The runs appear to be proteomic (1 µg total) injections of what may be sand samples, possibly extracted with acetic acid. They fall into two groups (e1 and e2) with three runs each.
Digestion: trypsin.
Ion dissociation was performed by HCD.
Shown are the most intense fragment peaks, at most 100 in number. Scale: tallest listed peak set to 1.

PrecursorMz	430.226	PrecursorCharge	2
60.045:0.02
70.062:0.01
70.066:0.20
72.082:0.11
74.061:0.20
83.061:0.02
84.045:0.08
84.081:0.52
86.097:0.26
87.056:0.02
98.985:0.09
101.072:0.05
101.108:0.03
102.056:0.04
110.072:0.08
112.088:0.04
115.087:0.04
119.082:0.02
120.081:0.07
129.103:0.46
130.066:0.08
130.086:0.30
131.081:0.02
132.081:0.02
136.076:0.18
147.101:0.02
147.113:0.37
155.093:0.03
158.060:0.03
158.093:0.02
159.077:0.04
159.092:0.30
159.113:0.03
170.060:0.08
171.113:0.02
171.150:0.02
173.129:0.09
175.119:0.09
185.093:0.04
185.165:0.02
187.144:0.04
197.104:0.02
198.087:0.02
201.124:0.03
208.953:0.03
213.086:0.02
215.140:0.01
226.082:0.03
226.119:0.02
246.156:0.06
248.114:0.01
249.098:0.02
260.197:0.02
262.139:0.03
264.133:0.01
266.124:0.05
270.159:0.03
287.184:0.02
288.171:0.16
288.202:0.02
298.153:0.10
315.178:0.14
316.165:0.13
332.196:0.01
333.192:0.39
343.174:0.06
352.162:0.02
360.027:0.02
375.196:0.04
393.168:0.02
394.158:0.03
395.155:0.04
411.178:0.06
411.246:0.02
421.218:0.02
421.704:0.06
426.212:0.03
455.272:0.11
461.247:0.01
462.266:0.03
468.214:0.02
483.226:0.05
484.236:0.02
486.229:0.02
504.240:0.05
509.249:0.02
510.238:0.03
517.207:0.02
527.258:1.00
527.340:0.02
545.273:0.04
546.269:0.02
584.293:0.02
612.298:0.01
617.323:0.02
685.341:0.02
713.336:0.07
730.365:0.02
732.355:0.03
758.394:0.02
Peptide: TGRPDWK
Match probability: 99%
Matched intensity: 59%; Bonds covered: 5 of 6; Measured neutral mass: 858.437 Da; Order not fixed by the main ion series: P4-D5
Ions assigned: {"immonium P": 70.066, "a1": 74.061, "immonium K-NH3": 84.081, "immonium K": 101.108, "immonium R-NH3": 112.088, "y1-H2O": 129.103, "y1-NH3": 130.086, "a2": 131.081, "y1": 147.113, "b2": 159.077, "immonium W": 159.092, "int. PD-CO": 185.093, "int. PD": 213.086, "b5²⁺": 264.133, "a3": 287.184, "b3-NH3": 298.153, "b3": 315.178, "y2-NH3": 316.165, "y2": 333.192, "p-H2O²⁺": 421.218, "int. GRPD": 426.212, "b5-H2O": 509.249, "b5": 527.258, "y4": 545.273, "a6": 685.341, "b6": 713.336, "y6": 758.394}